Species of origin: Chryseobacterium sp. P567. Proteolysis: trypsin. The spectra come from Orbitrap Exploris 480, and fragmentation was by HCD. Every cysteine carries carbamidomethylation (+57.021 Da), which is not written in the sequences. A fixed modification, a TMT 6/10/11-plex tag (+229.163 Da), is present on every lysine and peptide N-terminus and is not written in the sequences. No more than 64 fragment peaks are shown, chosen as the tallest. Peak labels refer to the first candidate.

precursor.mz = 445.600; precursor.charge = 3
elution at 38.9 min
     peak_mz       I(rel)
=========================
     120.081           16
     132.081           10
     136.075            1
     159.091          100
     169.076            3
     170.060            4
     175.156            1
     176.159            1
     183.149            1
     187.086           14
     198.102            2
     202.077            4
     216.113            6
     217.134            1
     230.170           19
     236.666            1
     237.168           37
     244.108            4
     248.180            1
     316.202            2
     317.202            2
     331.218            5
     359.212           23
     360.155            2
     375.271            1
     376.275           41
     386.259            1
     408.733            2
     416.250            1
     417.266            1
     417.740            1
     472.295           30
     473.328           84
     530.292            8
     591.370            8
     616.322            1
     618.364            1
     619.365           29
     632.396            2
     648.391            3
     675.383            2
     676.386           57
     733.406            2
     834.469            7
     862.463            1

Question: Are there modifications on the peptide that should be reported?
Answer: No, none.

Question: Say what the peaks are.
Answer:
  120.08 imm(F)
  159.09 imm(W)
  216.11 GW-CO internal
  230.17 cleaved tag
  237.17 y2^2+
  244.11 GW internal
  331.22 a1
  359.21 b1
  376.28 y1
  472.30 b2
  473.33 y2
  591.37 a3
  619.37 b3
  648.39 a4
  676.39 b4
  834.47 a5
  862.46 b5

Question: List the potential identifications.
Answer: ELFGWPK
Certainty: 98%